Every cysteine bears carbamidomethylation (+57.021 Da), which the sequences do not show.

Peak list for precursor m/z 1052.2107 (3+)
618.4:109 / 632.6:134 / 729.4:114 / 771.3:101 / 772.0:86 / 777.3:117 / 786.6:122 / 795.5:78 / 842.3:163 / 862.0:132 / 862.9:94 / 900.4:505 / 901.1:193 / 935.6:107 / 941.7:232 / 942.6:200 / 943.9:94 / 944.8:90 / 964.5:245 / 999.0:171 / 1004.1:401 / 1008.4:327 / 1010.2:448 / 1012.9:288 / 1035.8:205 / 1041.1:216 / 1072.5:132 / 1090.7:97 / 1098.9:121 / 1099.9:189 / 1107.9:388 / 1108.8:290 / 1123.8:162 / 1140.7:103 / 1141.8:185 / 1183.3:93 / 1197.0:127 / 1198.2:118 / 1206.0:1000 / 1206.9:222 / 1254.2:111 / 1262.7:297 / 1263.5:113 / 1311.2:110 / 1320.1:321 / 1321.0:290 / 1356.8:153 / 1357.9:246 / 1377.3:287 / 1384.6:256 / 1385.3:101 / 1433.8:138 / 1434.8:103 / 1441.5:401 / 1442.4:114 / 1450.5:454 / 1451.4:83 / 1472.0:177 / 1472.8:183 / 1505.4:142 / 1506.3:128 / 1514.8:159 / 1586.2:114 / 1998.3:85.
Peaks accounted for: 1140.7 [y10+] | 1356.8 [y12+ +TD] | 1472.0 [y13+ +D] | 1433.8 [b13+] | 900.4 [b16++ +HLD] | 1008.4 [b18++ +TD] | 1072.5 [b19++ +Q] | 1107.9 [b20++ +A] | 1206.0 [b22++ +PV] | 1320.1 [b24++ +LD] | 1384.6 [b25++ +E] | 729.4 [b6-NH3+] | 632.6 [y5+ or b5+] | 941.7 [y8+ or b17-H2O++] | 999.0 [y18++ or b18-H2O++] | 1434.8 [b13+ 13C] | 1472.8 [y13+ 13C]
Top candidate: KQFNNNPTTIAGFHLDTDQAPVLDELKK - 90%
Molecular formula: C140H220N38O45
Error: +0.3 ppm
Backbone bonds with an ion: 9 of 27
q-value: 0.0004
From protein: Uncharacterized protein (NWMN_1746, A0A0H3KHB9)
Protein positions: 24-51
Protein's organism: Staphylococcus aureus

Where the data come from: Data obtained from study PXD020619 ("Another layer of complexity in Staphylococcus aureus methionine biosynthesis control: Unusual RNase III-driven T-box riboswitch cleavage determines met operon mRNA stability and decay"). Sample species: Staphylococcus aureus subsp. aureus str. Newman. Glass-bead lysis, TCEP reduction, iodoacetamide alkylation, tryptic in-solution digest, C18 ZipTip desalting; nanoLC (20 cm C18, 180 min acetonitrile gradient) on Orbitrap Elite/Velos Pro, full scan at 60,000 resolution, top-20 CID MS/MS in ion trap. Recorded for this sample: strain: Newman; material: cells; medium: chemically defined medium without methionine; treatment: methionine addition after methionine deprivation; dose: 10 mM methionine. The proteins underwent trypsin digestion. Fragment tolerance: 0.5 m/z.